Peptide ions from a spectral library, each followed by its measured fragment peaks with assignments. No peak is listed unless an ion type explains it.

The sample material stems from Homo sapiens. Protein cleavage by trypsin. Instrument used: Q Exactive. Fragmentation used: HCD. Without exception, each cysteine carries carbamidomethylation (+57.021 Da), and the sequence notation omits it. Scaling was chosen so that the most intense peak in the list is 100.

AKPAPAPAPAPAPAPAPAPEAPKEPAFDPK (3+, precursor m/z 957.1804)
129.102 21 y1-H2O
141.102 13 int PA-CO
147.113 5 y1
169.097 29 int PA
226.155 13 y2-H2O
227.102 6 int PE
244.165 100 y2
266.150 11 int PAP
298.140 10 int APE
337.186 56 int PAPA
351.202 6 b4-NH3
368.228 5 b4
505.276 23 int PAPAPA
520.797 7 b12++
536.318 10 b6
569.323 5 b13++
604.841 13 b14++
653.370 5 b15++
663.338 44 y12++
674.349 18 y6
688.887 9 b16++
704.406 15 b8
747.383 40 y14++
785.380 21 y7-H2O
831.427 22 y16++
872.496 26 b10
915.472 10 y18++
999.518 9 y20++
1012.593 5 a12
1028.539 27 y9
1040.586 51 b12
1098.590 8 b24++
1099.577 11 y10
1167.607 8 y24++
1180.684 6 a14
1208.676 64 b14
1313.686 30 b28++
1325.671 40 y12
1348.776 6 a16
1376.767 44 b16
1396.707 7 y13
1493.762 33 y14
1544.854 16 b18
1564.805 5 y15
1661.857 12 y16
1841.994 5 b21
Assignment confidence: 99%

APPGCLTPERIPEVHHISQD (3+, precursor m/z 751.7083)
110.071 25 immonium H
141.102 66 a2
169.097 38 b2
201.123 5 int IS
216.098 9 int SQ
251.150 4 int HI
315.111 6 int PGC
349.135 6 y3
529.241 4 int PGCLT
599.276 16 y5
695.673 10 y18+++
728.027 45 y19+++
736.334 8 y6
778.892 10 y13++
829.417 6 y14++
835.406 5 y7
885.954 5 y15++
965.975 5 y16++
994.484 14 y17++
1034.003 5 y18-H2O++
1034.500 10 y18-NH3++
1043.011 100 y18++
1061.496 7 y9
1556.776 5 y13
Assignment confidence: 99%

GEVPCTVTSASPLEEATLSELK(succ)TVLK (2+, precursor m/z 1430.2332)
147.113 6 y1
187.071 11 b2
230.096 13 int PC-CO
258.090 49 int PC
260.197 13 y2
268.129 12 b3-H2O
286.139 10 b3
341.127 39 int PCT-H2O
359.138 47 int PCT
359.265 9 y3
458.206 53 int VPCT
460.312 27 y4
559.253 32 int PCTVT
616.274 7 a6
626.261 11 b6-H2O
644.269 28 b6
646.286 12 int PCTVTS
688.423 22 y5
715.344 11 a7
725.327 17 b7-H2O
743.338 38 b7
801.506 20 y6
816.391 7 a8
826.373 7 b8-H2O
844.384 17 b8
930.550 14 y7
931.417 10 b9
984.443 12 b10-H2O
1002.453 17 b10
1017.581 49 y8
1071.476 10 b11-H2O
1089.486 23 b11
1130.663 18 y9
1231.713 24 y10
1278.657 14 y23-H2O++
1287.664 45 y23++
1302.751 26 y11
1560.833 16 y13
1752.960 7 y15-H2O
1770.972 100 y15
1858.005 65 y16
1929.041 22 y17
2016.077 24 y18
2117.125 34 y19
Assignment confidence: 90%